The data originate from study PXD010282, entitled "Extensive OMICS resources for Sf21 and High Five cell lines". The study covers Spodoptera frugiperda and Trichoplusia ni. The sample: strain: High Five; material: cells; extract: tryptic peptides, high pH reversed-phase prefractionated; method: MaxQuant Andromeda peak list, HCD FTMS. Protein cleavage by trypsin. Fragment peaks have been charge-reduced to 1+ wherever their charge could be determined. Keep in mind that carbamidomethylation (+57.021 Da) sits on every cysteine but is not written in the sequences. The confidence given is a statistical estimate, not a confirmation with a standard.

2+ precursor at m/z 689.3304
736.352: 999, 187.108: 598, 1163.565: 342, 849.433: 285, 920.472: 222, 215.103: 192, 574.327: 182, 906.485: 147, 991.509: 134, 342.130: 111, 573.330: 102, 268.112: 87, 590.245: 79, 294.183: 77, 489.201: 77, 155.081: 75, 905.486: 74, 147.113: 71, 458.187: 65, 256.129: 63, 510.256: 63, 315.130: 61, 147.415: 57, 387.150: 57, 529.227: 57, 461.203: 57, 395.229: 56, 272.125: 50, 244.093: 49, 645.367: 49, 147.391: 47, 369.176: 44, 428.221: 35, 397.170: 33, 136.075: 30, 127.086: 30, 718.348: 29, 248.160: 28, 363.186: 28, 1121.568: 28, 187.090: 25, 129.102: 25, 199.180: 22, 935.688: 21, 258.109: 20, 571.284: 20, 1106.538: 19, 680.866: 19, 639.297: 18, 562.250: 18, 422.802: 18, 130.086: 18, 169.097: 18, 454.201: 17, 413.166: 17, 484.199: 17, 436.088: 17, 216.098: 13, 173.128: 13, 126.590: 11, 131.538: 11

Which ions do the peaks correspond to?
y1: 147.113
y2: 248.160
y3: 395.229
y4: 510.256
y5: 639.297
y6: 736.352
y7: 849.433
y8: 920.472
y9: 991.509
y10: 1106.538
y11: 1163.565
b2: 215.103
b3: 272.125
b4: 387.150
b5: 458.187
b6: 529.227
y1-H2O: 129.102
y1-NH3: 130.086
y6-H2O: 718.348
a2: 187.108
internal GDA: 244.093
internal DAA: 258.109
internal GDAA: 315.130
internal PED: 342.130
internal PEDF: 489.201
internal PEDFT: 590.245

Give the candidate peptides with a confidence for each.
DVGDAALPEDFTK [almost certain, 99%]